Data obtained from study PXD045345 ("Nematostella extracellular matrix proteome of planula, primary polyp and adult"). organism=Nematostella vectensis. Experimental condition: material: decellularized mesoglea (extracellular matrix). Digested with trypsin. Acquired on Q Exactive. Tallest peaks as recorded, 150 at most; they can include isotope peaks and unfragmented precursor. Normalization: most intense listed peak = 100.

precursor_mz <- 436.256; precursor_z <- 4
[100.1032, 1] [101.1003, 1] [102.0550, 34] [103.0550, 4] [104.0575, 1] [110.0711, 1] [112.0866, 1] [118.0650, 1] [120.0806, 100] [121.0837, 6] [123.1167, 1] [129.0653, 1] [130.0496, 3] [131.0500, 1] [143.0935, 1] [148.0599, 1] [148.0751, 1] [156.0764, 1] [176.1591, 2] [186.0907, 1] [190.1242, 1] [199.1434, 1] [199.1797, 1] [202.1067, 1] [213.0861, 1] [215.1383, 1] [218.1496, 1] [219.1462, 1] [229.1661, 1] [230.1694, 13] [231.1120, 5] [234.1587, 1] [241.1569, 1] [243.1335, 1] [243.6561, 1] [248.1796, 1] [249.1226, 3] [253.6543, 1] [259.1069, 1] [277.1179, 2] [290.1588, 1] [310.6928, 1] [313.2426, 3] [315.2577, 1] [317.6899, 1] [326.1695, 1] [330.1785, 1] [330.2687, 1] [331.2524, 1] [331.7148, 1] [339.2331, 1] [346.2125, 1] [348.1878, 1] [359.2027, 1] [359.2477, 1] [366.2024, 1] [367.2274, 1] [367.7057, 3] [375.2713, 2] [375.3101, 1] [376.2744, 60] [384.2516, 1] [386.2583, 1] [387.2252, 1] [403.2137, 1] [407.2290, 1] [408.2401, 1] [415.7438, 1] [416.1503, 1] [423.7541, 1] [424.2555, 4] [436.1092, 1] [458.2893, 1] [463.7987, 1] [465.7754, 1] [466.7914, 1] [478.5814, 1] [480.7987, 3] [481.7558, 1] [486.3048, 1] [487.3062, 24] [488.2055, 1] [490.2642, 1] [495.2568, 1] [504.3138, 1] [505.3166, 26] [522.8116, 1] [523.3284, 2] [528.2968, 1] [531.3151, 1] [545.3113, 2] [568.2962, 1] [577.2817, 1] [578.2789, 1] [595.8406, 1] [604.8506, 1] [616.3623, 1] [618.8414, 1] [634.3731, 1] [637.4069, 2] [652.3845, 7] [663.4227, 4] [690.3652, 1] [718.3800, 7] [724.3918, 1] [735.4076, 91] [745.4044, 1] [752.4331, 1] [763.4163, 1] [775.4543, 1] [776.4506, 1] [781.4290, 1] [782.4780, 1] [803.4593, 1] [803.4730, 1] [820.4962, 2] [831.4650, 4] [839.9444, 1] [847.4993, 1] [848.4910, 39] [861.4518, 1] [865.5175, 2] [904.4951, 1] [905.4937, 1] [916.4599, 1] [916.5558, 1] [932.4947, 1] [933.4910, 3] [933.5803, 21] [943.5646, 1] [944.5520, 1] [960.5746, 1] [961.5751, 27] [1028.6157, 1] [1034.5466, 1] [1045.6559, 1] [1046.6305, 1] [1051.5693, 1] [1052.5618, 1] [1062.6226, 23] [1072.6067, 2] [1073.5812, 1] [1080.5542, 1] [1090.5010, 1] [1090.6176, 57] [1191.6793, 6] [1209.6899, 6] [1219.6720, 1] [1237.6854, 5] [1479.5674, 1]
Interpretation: [+229.1629]-HRPDLIEFEK[+229.1629]
Conf.: 99%
Close rivals: -
PTMs: a TMT 6/10/11-plex tag on the N-terminus and a TMT 6/10/11-plex tag on K10
Chemical formula: C74[13C]8H130N18[15N]2O21
Matched intensity: 86%
Precursor neutral mass: 1740.995 Da
Order not fixed by the main ion series: none
Peak labels: 120.0806 is F immonium | 735.4076 is b4 | 376.2744 is y1 | 1090.6176 is b7 | 848.4910 is b5 | 102.0550 is E immonium | 961.5751 is b6 | 505.3166 is y2 | 487.3062 is y2-H2O | 1062.6226 is a7 | 933.5803 is a6 | 230.1694 is intact tag | 718.3800 is b4-NH3 | 652.3845 is y3 | 121.0837 is F immonium 13C | 1209.6899 is a8 | 1237.6854 is b8 | 831.4650 is b5-NH3 | 249.1226 is int. EF-CO | 1072.6067 is b7-H2O | 820.4962 is a5 | 277.1179 is int. EF | 523.3284 is b2 | 763.4163 is y4-H2O | 367.2274 is b1 | 359.2477 is y1-NH3 | 359.2027 is b4-H2O++ | 213.0861 is int. PD | 634.3731 is y3-H2O | 1219.6720 is y8 | 326.1695 is int. PDL | 259.1069 is int. EF-H2O | 415.7438 is b5-H2O++ | 110.0711 is H immonium | 943.5646 is b6-H2O | 310.6928 is b3++ | 215.1383 is int. IE-CO | 317.6899 is y3-H2O++ | 253.6543 is b2-NH3++ | 243.1335 is int. IE | 781.4290 is y4 | 339.2331 is a1 | 944.5520 is b6-NH3 | 568.2962 is int. PDLIE | 112.0866 is R-NH3 immonium | 1073.5812 is b7-NH3